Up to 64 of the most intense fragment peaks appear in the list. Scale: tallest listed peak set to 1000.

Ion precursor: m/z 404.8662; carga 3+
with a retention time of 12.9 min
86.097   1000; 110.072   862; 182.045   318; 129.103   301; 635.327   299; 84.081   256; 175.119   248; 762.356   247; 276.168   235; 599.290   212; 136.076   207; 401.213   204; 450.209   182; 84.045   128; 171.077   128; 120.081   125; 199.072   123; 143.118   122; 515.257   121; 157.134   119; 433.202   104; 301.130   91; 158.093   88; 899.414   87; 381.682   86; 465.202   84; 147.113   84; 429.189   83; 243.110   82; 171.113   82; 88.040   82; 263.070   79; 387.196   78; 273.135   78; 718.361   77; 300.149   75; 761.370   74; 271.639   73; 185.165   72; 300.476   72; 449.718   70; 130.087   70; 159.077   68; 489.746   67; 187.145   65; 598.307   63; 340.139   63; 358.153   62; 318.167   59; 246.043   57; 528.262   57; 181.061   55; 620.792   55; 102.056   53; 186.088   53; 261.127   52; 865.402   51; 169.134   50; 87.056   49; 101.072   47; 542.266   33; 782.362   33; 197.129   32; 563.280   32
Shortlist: {"VAIM(ox)M(ox)PHPER": 0.99}
Monoisotopic mass: 1211.5791 Da | Mass error: -1.9 ppm | Intensity explained: 42% | Bonds covered: 6 of 9 | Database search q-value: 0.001 | Observed mass: 1211.577 Da | Order not shown by the fragments: V1-A2, P6-H7, P8-E9
Assignments:
84.045  imm. E-H2O
86.097  imm. L/I
102.056  imm. E
110.072  imm. H
143.118  a2
158.093  y1-NH3
171.113  b2
175.119  y1
261.127  y4-NH3^2
318.167  y5^2
401.213  y3
433.202  y7-CH4SO^2
465.202  y7^2
635.327  y5
718.361  y6-CH4SO
782.362  y6
865.402  y7-CH4SO

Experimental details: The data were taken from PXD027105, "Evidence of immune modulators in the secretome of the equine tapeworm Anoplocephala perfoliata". Recorded for this sample: organism: Anoplocephala perfoliata; material: excretory-secretory products (culture supernatant of adult worms); medium: supplemented DMEM; time: 5 h in vitro maintenance. Digest: trypsin. The peptides were measured on Q Exactive HF.